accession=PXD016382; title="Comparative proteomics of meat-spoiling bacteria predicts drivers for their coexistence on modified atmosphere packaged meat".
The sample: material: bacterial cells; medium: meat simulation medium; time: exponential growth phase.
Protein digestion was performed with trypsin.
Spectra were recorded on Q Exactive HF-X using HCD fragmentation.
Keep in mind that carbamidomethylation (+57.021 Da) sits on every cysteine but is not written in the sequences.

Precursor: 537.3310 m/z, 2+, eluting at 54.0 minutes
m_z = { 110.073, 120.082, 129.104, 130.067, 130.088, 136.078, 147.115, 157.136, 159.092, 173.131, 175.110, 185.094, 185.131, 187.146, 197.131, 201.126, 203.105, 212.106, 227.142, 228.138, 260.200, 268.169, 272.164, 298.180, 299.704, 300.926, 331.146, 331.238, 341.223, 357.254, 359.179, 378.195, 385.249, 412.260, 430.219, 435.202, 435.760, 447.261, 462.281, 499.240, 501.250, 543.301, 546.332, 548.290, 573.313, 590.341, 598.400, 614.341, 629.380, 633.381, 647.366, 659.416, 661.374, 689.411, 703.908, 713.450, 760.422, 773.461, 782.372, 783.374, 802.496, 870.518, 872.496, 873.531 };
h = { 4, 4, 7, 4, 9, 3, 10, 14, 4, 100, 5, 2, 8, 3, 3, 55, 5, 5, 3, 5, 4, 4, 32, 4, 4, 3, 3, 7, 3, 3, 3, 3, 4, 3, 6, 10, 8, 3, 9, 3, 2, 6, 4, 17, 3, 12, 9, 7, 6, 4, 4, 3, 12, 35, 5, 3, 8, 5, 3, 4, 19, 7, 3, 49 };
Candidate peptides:
* SLAIVQMAIK [99%]
Share of listed intensity explained: 67%; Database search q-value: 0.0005
Peak identities:
129.104 → y1-H2O+
130.088 → y1-NH3+
147.115 → y1+
157.136 → internal-LA-CO
173.131 → a2+
185.131 → internal-LA
201.126 → b2+
228.138 → internal-VQ
260.200 → y2+
272.164 → b3+
331.146 → internal-QMA
331.238 → y3+
341.223 → internal-IVQ
357.254 → a4+
359.179 → internal-VQM
385.249 → b4+
412.260 → internal-AIVQ
430.219 → internal-VQMA
462.281 → y4+
573.313 → y5-NH3+
590.341 → y5+
689.411 → y6+
802.496 → y7+
873.531 → y8+